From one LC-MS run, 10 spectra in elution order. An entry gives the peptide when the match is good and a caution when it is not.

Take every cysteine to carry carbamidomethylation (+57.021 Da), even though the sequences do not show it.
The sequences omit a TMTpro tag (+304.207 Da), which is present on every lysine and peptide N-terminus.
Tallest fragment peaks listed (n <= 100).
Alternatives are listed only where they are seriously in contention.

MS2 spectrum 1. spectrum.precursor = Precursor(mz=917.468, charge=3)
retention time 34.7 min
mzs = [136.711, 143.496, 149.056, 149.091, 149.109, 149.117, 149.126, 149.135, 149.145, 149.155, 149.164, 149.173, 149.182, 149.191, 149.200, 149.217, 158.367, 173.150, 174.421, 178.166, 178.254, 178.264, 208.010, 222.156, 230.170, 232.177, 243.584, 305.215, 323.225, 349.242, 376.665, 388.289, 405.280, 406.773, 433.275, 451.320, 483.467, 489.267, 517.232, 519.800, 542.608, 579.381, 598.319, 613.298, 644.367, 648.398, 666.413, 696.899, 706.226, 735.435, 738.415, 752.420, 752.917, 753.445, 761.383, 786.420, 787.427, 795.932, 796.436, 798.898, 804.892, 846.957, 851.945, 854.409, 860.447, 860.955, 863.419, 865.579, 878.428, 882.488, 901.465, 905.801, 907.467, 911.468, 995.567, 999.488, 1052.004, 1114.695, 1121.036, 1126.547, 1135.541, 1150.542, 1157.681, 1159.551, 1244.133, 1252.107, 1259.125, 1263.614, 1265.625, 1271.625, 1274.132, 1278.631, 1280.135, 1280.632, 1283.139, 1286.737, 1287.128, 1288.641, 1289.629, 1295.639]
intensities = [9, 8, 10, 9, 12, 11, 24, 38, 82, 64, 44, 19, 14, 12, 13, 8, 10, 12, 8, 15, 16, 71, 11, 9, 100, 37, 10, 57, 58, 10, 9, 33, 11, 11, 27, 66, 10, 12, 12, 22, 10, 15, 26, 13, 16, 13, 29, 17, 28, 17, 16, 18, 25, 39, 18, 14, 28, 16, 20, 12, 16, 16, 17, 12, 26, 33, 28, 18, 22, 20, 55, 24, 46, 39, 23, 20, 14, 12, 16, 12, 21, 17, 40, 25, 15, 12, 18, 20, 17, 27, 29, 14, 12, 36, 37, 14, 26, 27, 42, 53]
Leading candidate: QKYEESQSELESSQK + a calcium ion in place of two protons (+37.947 Da) (site open) [strong, 90%]
Peak assignments: 305.215 is cleaved tag; 405.280 is a1; 433.275 is b1; 451.320 is y1; 579.381 is y2; 648.398 is y3-H2O; 666.413 is y3; 735.435 is y4-H2O; 753.445 is y4; 786.420 is b8-NH3++; 865.579 is b2; 878.428 is b9++; 882.488 is y5; 911.468 is parent-H2O+++; 995.567 is y6; 999.488 is b11++; 1150.542 is b14++; 1157.681 is b4; 1286.737 is b5

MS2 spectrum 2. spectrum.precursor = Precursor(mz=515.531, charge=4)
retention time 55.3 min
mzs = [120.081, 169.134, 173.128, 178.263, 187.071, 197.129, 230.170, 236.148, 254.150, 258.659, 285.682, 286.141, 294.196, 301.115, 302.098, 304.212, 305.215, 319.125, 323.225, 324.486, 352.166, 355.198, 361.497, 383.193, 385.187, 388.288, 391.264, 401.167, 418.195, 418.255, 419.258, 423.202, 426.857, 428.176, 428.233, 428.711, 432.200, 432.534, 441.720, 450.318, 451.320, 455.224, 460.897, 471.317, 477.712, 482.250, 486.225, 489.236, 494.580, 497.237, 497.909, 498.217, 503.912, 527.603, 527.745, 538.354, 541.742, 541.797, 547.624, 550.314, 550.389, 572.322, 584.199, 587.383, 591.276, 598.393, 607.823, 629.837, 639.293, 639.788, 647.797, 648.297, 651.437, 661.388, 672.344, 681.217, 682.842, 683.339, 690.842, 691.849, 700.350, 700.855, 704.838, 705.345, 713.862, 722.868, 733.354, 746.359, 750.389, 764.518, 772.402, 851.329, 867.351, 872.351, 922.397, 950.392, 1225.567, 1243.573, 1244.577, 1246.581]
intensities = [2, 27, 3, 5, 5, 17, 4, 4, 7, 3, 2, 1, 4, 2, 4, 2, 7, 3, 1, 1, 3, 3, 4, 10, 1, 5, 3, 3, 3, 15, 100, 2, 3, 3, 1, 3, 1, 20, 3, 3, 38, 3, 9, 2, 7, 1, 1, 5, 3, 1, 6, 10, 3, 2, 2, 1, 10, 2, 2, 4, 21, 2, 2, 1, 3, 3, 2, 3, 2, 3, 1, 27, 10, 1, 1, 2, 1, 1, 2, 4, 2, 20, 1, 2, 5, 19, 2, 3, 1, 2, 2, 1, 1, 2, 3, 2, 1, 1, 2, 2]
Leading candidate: NPVGEDQVNLTVK and a calcium ion in place of two protons (+37.947 Da), position not fixed by the fragments [strong, 90%]
Peak assignments: 254.150 is int. PVG; 286.141 is int. VGE; 305.215 is cleaved tag; 383.193 is int. PVGE; 391.264 is a1; 419.258 is b1; 451.320 is y1; 550.389 is y2; 587.383 is a3; 629.837 is y8++; 651.437 is y3; 713.862 is y10-H2O++; 722.868 is y10++; 764.518 is y4; 772.402 is y11++

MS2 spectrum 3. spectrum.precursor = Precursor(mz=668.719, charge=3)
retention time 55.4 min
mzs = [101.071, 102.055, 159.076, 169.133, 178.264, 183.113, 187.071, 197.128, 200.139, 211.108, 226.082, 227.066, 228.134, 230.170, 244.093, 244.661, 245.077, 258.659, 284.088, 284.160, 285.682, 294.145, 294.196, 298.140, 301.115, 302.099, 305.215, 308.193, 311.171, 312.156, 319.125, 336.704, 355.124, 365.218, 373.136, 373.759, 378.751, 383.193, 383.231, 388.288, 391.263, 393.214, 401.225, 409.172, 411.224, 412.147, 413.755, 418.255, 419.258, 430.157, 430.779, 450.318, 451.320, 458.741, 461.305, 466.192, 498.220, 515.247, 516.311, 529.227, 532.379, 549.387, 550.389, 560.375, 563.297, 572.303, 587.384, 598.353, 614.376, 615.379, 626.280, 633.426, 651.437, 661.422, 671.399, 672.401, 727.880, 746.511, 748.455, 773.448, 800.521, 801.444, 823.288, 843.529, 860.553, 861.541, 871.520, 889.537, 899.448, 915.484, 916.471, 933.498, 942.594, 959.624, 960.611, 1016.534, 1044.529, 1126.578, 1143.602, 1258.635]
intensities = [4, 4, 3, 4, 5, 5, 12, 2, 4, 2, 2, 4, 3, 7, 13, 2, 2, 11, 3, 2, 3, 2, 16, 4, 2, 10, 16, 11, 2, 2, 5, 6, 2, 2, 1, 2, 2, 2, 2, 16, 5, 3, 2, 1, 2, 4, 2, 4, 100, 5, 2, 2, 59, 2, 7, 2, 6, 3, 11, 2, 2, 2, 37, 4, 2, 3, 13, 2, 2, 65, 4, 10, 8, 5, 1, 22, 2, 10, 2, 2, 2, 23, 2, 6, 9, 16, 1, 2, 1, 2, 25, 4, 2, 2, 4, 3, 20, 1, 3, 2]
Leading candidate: NPVGEDQVN[Ammonia-loss]LTVK [weak, 40%]
Peak assignments: 101.071 is imm. Q; 102.055 is imm. E; 159.076 is int. GE-CO; 169.133 is int. PV-CO; 183.113 is int. N[Ammonia-loss]L-CO; 187.071 is int. GE; 197.128 is int. PV; 200.139 is int. QV-CO; 211.108 is int. N[Ammonia-loss]L; 227.066 is int. ED-H2O; 228.134 is int. QV; 244.093 is int. DQ; 245.077 is int. ED; 284.088 is int. GED-H2O; 294.145 is int. N[Ammonia-loss]LT-H2O; 302.099 is int. GED; 305.215 is cleaved tag; 312.156 is int. N[Ammonia-loss]LT; 355.124 is int. EDQ-H2O; 373.136 is int. EDQ; 373.759 is y4-H2O++; 383.193 is int. PVGE; 391.263 is a1; 411.224 is int. VN[Ammonia-loss]LT; 419.258 is b1; 430.157 is int. GEDQ; 451.320 is y1; 498.220 is int. PVGED; 516.311 is b2; 532.379 is y2-H2O; 550.389 is y2; 587.384 is a3; 598.353 is b3-NH3; 615.379 is b3; 626.280 is int. PVGEDQ; 633.426 is y3-H2O; 651.437 is y3; 672.401 is b4; 746.511 is y4-H2O; 773.448 is a5; 801.444 is b5; 843.529 is y5-H2O; 861.541 is y5; 899.448 is b6-NH3; 916.471 is b6; 942.594 is y6-H2O; 960.611 is y6; 1016.534 is a7; 1044.529 is b7; 1126.578 is b8-NH3; 1143.602 is b8

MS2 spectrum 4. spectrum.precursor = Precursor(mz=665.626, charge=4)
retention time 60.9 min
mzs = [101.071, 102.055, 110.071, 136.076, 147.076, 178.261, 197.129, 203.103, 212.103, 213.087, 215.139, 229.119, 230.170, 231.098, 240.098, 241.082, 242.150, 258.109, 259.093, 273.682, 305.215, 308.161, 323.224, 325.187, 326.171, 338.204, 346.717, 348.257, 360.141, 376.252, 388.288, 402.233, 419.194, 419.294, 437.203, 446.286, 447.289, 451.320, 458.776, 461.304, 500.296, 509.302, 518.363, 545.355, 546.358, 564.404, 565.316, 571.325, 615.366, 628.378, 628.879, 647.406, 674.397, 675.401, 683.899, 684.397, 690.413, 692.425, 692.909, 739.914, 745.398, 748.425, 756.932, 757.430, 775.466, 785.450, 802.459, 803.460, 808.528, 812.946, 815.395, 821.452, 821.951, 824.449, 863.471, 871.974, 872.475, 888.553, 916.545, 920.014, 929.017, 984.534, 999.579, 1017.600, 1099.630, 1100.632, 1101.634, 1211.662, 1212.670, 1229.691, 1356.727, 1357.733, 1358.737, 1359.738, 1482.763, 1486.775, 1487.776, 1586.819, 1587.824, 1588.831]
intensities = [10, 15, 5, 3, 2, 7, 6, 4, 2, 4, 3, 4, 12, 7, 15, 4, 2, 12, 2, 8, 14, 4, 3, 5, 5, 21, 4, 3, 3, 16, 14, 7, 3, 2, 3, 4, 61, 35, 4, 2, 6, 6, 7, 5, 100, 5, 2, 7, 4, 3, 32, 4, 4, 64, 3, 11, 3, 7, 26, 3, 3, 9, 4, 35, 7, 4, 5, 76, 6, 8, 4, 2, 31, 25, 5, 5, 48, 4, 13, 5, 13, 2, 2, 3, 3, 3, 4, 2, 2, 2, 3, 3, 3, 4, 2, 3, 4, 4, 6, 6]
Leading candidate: AAVEQLTEEQKN[Ammonia-loss]EFK [moderate, 70%]
Peak assignments: 101.071 is imm. Q; 102.055 is imm. E; 197.129 is int. LT-H2O; 203.103 is int. TE-CO; 213.087 is int. TE-H2O; 215.139 is int. LT; 229.119 is int. VE; 231.098 is int. TE; 240.098 is int. EQ-H2O; 241.082 is int. EE-H2O; 242.150 is int. QL; 258.109 is int. EQ; 259.093 is int. EE; 305.215 is cleaved tag; 348.257 is a1; 360.141 is int. TEE; 376.252 is b1; 419.294 is a2; 447.289 is b2; 451.320 is y1; 518.363 is a3; 546.358 is b3; 628.879 is y5++; 647.406 is a4; 675.401 is b4; 683.899 is y6-H2O++; 684.397 is y6-NH3++; 690.413 is int. EQK; 692.909 is y6++; 748.425 is y7-H2O++; 757.430 is y7++; 775.466 is a5; 785.450 is b5-H2O; 803.460 is b5; 812.946 is y8-H2O++; 821.951 is y8++; 824.449 is y4; 863.471 is y9-H2O++; 872.475 is y9++; 888.553 is a6; 916.545 is b6; 920.014 is y10-H2O++; 929.017 is y10++; 984.534 is y11-NH3++; 999.579 is b7-H2O; 1017.600 is b7

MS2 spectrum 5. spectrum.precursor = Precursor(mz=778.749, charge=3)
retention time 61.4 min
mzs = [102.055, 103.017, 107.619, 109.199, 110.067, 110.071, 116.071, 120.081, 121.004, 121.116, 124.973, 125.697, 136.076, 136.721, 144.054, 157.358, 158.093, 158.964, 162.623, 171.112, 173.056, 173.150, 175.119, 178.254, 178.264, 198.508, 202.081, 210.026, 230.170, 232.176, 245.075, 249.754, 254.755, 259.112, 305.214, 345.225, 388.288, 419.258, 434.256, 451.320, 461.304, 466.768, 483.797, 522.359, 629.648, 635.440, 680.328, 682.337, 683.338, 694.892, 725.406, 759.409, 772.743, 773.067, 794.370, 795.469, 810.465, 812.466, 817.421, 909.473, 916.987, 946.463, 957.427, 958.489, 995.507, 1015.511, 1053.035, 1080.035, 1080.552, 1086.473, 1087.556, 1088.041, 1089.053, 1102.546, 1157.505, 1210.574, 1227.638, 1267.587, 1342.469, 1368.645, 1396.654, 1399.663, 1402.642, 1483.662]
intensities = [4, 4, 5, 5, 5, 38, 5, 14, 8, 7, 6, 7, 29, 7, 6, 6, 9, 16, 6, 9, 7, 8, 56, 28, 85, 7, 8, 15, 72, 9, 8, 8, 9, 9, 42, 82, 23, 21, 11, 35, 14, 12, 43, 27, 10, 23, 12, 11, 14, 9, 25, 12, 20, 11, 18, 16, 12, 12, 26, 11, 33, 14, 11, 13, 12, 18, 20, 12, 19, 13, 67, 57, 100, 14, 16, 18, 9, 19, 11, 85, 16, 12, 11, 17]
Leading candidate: NKDTGTYED[Dehydrated]FVEGLR [weak, 50%] or NKDTGTYEDFVE[Dehydrated]GLR [very weak, 35%]
Too few site-determining ions to place the modification firmly.
Peak assignments (first sequence): 102.055 is imm. E; 120.081 is imm. F; 136.076 is imm. Y; 158.093 is y1-NH3; 175.119 is y1; 305.214 is cleaved tag; 345.225 is y3; 419.258 is b1; 483.797 is b3++; 694.892 is b7++; 759.409 is b8++; 772.743 is parent-H2O+++; 773.067 is parent-NH3+++; 817.421 is y7; 946.463 is y8; 958.489 is y14++; 995.507 is b12++; 1015.511 is b13-NH3++; 1080.552 is b14++; 1210.574 is y10; 1267.587 is y11; 1368.645 is y12; 1483.662 is y13

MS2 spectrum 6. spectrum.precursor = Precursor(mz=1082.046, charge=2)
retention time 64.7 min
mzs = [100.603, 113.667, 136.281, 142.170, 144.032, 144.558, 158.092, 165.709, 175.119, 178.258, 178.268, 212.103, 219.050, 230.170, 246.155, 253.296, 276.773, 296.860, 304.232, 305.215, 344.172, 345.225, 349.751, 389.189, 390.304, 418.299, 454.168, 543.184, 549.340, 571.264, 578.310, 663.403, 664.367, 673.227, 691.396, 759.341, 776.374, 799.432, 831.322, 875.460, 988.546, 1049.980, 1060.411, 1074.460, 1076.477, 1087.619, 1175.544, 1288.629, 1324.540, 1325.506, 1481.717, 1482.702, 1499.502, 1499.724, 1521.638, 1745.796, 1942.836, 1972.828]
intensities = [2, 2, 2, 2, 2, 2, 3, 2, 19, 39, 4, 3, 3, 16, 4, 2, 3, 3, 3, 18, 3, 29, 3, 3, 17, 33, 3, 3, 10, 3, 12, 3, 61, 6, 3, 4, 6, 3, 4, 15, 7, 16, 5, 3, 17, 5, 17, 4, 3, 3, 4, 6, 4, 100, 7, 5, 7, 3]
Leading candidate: IMDPNIVGNEH[Oxidation]YDVAR [moderate, 70%]
Peak assignments: 158.092 is y1-NH3; 175.119 is y1; 212.103 is int. PN; 246.155 is y2; 305.215 is cleaved tag; 345.225 is y3; 390.304 is a1; 418.299 is b1; 454.168 is int. GNEH[Oxidation]; 549.340 is b2; 664.367 is b3; 759.341 is y6-NH3; 776.374 is y6; 875.460 is b5; 988.546 is b6; 1076.477 is y9; 1087.619 is b7; 1175.544 is y10; 1288.629 is y11; 1481.717 is y13-H2O; 1482.702 is y13-NH3; 1499.724 is y13; 1745.796 is y15

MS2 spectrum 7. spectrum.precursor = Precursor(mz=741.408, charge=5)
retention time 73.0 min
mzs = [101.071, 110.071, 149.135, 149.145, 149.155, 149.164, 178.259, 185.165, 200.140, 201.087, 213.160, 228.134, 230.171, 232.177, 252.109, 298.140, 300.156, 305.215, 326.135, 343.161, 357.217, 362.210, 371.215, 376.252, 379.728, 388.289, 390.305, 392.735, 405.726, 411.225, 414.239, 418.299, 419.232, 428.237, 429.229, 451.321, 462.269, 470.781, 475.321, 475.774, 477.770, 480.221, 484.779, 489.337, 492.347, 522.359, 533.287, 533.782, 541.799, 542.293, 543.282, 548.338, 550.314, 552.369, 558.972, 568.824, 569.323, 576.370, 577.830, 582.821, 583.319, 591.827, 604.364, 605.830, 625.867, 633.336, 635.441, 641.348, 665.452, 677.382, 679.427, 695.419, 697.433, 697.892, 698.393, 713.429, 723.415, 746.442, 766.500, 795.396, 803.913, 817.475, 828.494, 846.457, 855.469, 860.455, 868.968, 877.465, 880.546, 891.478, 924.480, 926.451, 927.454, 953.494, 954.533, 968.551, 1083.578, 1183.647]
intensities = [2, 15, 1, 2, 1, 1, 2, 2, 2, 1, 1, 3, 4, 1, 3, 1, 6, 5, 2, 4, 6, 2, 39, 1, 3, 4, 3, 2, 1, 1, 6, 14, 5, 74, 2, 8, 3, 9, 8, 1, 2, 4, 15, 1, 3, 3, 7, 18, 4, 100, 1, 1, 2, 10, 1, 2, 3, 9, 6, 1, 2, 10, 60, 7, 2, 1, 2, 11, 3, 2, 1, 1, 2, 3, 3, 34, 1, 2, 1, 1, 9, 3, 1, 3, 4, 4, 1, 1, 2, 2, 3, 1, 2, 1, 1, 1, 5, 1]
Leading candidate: ALQEAHQQALDD[Dehydrated]LQAEEDKVNTLTK [weak, 50%] or ALQEAHQQALD[Dehydrated]DLQAEEDKVNTLTK [weak, 40%]
Too few site-determining ions to place the modification firmly.
Peak assignments (first sequence): 101.071 is imm. Q; 110.071 is imm. H; 305.215 is cleaved tag; 376.252 is b1; 451.321 is y1; 477.770 is b6++; 489.337 is b2; 533.287 is b7-NH3++; 541.799 is b7++; 552.369 is y2; 605.830 is b8++; 641.348 is b9++; 665.452 is y3; 697.892 is b10++; 698.393 is b10++ M+1; 746.442 is b4; 766.500 is y4; 795.396 is b12-NH3++; 803.913 is b12++; 817.475 is b5; 828.494 is y9++; 860.455 is b13++; 880.546 is y5; 924.480 is b14++; 954.533 is b6

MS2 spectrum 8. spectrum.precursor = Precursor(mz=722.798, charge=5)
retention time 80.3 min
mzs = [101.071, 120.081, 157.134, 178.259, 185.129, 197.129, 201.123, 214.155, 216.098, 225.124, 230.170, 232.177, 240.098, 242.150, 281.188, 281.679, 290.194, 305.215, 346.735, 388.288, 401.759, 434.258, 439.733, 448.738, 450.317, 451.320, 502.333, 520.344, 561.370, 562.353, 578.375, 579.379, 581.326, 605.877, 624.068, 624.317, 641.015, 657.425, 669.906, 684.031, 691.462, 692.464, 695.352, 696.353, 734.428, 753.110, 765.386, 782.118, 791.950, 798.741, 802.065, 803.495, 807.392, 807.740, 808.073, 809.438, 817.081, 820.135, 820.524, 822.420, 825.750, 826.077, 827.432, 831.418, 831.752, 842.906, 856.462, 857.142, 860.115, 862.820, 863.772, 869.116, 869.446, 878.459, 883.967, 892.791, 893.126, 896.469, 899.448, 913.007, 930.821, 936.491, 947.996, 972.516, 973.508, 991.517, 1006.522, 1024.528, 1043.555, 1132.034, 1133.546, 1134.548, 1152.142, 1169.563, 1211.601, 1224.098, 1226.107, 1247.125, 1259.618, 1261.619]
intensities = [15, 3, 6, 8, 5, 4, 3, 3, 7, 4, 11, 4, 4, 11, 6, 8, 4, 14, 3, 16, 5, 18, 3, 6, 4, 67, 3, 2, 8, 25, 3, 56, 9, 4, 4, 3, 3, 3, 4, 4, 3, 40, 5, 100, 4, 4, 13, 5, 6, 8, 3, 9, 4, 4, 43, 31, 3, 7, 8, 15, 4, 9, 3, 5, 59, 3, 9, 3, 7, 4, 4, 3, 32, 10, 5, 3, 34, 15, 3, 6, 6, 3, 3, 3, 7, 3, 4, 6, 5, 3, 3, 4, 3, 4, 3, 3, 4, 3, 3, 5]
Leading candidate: EFDISQQNSKIEDEQALALQLQK with a sodium ion in place of a proton (+21.982 Da); the site is not settled [strong, 90%]
Peak assignments: 101.071 is imm. Q; 120.081 is imm. F; 157.134 is int. AL-CO; 185.129 is int. AL; 201.123 is int. IS; 214.155 is int. LQ-CO; 216.098 is int. SQ; 242.150 is int. LQ; 281.679 is y2-NH3++; 290.194 is y2++; 305.215 is cleaved tag; 346.735 is y3++; 434.258 is b1; 451.320 is y1; 502.333 is int. SK-H2O; 520.344 is int. SK; 561.370 is y2-H2O; 562.353 is y2-NH3; 579.379 is y2; 581.326 is b2; 692.464 is y3; 696.353 is b3; 734.428 is y10++; 753.110 is y14+++; 782.118 is y15+++; 803.495 is y4-NH3; 809.438 is b4; 820.135 is y16+++; 820.524 is y4; 856.462 is y12++; 862.820 is y17+++; 878.459 is b5-H2O; 896.469 is b5; 913.007 is y13++; 1006.522 is b6-H2O; 1024.528 is b6; 1211.601 is b15++; 1247.125 is b16++

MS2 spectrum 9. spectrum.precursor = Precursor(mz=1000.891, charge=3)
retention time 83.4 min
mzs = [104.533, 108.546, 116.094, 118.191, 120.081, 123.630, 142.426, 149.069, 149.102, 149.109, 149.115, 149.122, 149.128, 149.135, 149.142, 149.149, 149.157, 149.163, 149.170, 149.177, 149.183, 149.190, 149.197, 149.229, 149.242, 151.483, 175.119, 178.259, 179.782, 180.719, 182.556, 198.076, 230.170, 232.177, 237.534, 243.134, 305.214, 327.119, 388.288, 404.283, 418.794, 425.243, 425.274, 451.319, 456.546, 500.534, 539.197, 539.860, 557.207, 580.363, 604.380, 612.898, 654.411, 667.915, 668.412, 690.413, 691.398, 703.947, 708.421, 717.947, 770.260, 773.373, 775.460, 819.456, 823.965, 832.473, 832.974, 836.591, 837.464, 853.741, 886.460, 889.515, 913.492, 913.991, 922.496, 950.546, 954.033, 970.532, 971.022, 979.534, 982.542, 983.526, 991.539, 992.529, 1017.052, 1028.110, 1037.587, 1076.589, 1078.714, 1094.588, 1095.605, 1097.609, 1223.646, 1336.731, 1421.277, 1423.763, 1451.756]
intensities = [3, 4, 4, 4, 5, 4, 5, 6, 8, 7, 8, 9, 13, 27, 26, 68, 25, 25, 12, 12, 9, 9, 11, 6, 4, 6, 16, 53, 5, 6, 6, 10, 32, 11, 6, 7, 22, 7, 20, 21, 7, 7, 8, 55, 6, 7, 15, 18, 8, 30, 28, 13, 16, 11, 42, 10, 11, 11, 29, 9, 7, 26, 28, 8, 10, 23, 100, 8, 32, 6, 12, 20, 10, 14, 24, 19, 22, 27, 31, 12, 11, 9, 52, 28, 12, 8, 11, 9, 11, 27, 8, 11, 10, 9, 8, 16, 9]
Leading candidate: VKLEQ[Deamidated]QVDDLEGSLEQEK [strong, 90%] or VKLEQQ[Deamidated]VDDLEGSLEQEK [very weak, 5%]
Too few site-determining ions to place the modification firmly.
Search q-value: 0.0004
Peak assignments (first sequence): 305.214 is cleaved tag; 404.283 is b1; 418.794 is b2++; 451.319 is y1; 539.860 is b4++; 580.363 is y2; 604.380 is b5++; 668.412 is b6++; 690.413 is y3-H2O; 691.398 is y3-NH3; 708.421 is y3; 717.947 is b7++; 775.460 is b8++; 819.456 is y4-H2O; 823.965 is b9-H2O++; 832.974 is b9++; 836.591 is b2; 837.464 is y4; 889.515 is b10++; 950.546 is y5; 954.033 is b11++; 982.542 is b12++; 1017.052 is b13-H2O++; 1037.587 is y6; 1076.589 is y7-H2O; 1078.714 is b4; 1094.588 is y7; 1223.646 is y8; 1336.731 is y9; 1451.756 is y10

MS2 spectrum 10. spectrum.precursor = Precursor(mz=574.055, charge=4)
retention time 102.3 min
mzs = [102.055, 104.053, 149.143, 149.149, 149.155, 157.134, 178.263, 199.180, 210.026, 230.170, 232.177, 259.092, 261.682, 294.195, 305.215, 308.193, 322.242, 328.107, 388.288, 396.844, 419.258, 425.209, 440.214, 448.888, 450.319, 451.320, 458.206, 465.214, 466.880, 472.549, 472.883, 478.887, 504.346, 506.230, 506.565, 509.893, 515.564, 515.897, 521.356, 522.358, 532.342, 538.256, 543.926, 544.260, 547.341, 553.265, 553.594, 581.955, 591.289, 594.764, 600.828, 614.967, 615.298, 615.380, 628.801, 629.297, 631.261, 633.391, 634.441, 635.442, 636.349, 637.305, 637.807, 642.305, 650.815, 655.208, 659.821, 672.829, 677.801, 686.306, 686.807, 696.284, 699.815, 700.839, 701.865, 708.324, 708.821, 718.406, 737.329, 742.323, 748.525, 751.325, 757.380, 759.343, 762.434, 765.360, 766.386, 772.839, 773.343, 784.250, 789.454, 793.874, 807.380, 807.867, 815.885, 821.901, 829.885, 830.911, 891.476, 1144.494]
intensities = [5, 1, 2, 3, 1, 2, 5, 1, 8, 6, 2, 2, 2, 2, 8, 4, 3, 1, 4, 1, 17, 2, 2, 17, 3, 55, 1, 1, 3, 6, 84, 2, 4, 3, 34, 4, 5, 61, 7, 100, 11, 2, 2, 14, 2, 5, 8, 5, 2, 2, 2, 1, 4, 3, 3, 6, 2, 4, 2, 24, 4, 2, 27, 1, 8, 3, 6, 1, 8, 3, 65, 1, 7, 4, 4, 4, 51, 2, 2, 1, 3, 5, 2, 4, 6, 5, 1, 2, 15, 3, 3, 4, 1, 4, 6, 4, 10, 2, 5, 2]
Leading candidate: NLTEEMAGLDEIIAK with a calcium ion in place of two protons (+37.947 Da); the site is not settled [strong, 90%]
Peak assignments: 102.055 is imm. E; 104.053 is imm. M; 261.682 is y2++; 305.215 is cleaved tag; 419.258 is b1; 451.320 is y1; 504.346 is a2; 522.358 is y2; 532.342 is b2; 600.828 is y8++; 615.380 is b3-H2O; 633.391 is b3; 635.442 is y3; 636.349 is y9++; 701.865 is y10++; 748.525 is y4; 757.380 is y11-H2O++; 762.434 is b4; 766.386 is y11++; 821.901 is y12-H2O++; 830.911 is y12++; 891.476 is b5

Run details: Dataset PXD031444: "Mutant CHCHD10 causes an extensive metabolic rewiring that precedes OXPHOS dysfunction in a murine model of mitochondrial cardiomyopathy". Species sampled: Mus musculus. Sample details: material: heart. Proteins were digested with trypsin. Acquisition details: instrument Orbitrap Fusion Lumos, fragmentation HCD.